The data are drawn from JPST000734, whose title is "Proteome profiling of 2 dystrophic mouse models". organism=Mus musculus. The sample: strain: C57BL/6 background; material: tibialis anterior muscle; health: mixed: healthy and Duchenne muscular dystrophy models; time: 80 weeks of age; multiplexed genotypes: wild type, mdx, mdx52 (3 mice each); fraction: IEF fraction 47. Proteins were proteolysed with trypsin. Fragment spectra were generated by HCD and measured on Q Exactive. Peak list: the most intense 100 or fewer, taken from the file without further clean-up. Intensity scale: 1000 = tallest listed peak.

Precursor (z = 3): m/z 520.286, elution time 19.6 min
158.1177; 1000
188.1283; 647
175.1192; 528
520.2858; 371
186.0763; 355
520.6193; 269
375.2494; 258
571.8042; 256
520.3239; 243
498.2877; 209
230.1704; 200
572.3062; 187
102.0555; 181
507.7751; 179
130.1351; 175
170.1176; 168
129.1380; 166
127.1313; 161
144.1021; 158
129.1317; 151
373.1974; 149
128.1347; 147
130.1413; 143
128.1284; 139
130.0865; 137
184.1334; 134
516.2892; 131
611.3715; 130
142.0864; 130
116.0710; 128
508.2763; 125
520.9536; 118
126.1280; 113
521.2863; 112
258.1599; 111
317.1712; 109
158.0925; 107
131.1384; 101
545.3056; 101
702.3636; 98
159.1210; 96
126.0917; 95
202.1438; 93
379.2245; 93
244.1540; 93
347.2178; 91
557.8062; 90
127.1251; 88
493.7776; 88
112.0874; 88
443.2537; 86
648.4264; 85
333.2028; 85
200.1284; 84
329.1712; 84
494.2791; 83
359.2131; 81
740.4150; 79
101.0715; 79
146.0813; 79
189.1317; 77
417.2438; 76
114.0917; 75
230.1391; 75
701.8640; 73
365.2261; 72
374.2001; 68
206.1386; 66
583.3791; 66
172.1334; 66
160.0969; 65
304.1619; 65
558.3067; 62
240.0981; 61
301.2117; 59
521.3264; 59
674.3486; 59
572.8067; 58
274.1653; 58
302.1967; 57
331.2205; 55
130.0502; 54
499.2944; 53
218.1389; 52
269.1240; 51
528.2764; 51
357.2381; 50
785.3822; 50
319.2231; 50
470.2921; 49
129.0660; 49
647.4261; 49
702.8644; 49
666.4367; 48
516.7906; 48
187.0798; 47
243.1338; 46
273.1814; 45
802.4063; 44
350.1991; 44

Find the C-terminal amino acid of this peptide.
Arginine (R)

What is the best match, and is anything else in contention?
1. [+229.1629]-ERLEQEQLER: 0.99

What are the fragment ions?
mz,ion
101.07,Imm-Q
102.06,Imm-E
112.09,Imm-R-NH3
126.13,reporter ion
127.13,reporter ion
127.13,reporter ion
128.13,reporter ion
128.13,reporter ion
129.13,reporter ion
129.14,reporter ion
130.14,reporter ion
130.14,reporter ion
131.14,reporter ion
158.09,y1-NH3
175.12,y1
230.17,intact tag
258.16,b2 2+
304.16,y2
331.22,a1
359.21,b1
379.22,b4 2+
417.24,y3
443.25,b5 2+
498.29,b2-NH3
499.29,b2-NH3 13C
507.78,b6 2+
508.28,b6 2+ 13C
520.29,precursor 3+
520.62,precursor 3+ 13C
520.95,precursor 3+ 13C2
521.29,precursor 3+ 13C3
528.28,y4-NH3
545.31,y4
571.80,b7 2+
572.31,b7 2+ 13C
572.81,b7 2+ 13C2
611.37,b3-NH3
674.35,y5
740.42,b4-NH3
785.38,y6-NH3
802.41,y6

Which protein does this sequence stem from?
Protein enabled homolog (Enah, Q03173), residues 198 to 207.

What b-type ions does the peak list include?
b1, b2, b4, b5, b6 and b7.

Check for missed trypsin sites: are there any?
After R2; 1 in total.